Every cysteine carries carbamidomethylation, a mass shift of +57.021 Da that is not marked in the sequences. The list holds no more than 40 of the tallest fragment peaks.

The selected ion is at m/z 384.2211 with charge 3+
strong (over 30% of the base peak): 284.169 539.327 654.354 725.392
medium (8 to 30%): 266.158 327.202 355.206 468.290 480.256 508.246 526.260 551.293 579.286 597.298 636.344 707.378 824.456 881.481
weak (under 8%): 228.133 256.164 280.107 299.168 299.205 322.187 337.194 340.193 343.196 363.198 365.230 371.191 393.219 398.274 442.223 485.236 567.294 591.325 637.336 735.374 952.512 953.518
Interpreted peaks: 284.17 [y2] | 355.21 [y3] | 468.29 [y4] | 539.33 [b6]
Best candidate: ALGSLPSGLAHK
Assignment confidence: 90%
Mods: none; Elemental formula: C51H87N15O15; Explained intensity: 20%; Bond coverage: 4 of 11; From protein: Zinc finger protein 648 (ZNF648, Q5T619); Residues: 122-133; Precursor neutral mass: 1149.641 Da

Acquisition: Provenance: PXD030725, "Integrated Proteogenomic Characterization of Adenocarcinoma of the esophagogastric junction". The sample is from Homo sapiens. Conditions of this sample: material: esophagogastric junction tissue. Proteolysis was carried out with trypsin. Run on autoflex.